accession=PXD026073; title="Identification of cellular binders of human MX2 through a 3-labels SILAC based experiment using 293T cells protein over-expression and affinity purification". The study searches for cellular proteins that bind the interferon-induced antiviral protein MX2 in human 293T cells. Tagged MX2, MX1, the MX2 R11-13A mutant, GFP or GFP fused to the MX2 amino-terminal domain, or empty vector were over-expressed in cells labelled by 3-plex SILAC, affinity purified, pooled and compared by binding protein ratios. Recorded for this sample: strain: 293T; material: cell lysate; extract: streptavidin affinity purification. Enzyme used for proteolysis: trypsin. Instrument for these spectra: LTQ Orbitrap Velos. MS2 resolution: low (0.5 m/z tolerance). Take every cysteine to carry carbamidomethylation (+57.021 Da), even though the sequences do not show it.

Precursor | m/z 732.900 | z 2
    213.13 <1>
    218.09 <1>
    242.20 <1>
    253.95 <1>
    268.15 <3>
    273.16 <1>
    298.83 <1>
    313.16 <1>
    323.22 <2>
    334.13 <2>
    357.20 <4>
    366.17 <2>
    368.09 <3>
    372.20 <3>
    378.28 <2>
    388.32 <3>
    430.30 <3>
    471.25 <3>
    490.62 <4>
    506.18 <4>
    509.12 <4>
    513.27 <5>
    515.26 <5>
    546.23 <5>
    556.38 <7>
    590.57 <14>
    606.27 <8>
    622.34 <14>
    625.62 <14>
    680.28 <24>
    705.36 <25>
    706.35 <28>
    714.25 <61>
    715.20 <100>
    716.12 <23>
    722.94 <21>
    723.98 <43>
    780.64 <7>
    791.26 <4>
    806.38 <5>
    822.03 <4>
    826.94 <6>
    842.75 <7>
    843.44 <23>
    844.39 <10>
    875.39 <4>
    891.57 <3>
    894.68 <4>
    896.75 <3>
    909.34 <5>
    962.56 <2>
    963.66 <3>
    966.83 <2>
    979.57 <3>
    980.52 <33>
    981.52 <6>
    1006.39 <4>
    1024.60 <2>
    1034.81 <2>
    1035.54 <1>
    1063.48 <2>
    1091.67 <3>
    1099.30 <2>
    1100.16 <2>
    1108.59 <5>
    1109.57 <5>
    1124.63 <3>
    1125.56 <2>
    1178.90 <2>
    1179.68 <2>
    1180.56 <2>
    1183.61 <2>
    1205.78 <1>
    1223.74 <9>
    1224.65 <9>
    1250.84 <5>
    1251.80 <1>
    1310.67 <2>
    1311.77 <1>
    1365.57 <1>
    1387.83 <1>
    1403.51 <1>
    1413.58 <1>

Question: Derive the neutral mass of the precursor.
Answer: That works out to 1463.785 Da: (m/z − 1.00728) × 2.

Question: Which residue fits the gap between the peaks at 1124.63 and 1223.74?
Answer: A residue mass of 99.07, that of valine (V), matches the observed gap of 99.11.

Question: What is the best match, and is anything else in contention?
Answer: ITAAQHSVTGSAVSK[Label:13C(6)15N(2)] (high, 99%)

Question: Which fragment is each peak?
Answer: y2 (242.20), y6 (556.38), y9 (843.44), y10 (980.52), y11 (1108.59), y12 (1179.68), y12 2+ (590.57), y13 2+ (625.62), b4 (357.20), b6 (622.34), b9 (909.34), b12 (1124.63), b13 (1223.74), b14 (1310.67), y10-H2O (962.56), b3-H2O (268.15), b9-H2O (891.57), b11-H2O (1035.54), precursor-H2O 2+ (723.98), y9 isotope (844.39), y10 isotope (981.52), b12 isotope (1125.56), y12 isotope (1180.56), b13 isotope (1224.65), b14 isotope (1311.77)

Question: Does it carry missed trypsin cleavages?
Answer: None present.

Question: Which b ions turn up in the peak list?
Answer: b4, b6, b9, b12, b13 and b14.

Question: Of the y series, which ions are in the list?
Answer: y2, y6, y9, y10, y11, y12 and y13.

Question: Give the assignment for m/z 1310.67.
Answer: The ion observed at m/z 1310.67 is b14. It represents the first 14 residues (ITAAQHSVTGSAVS), charge 1+.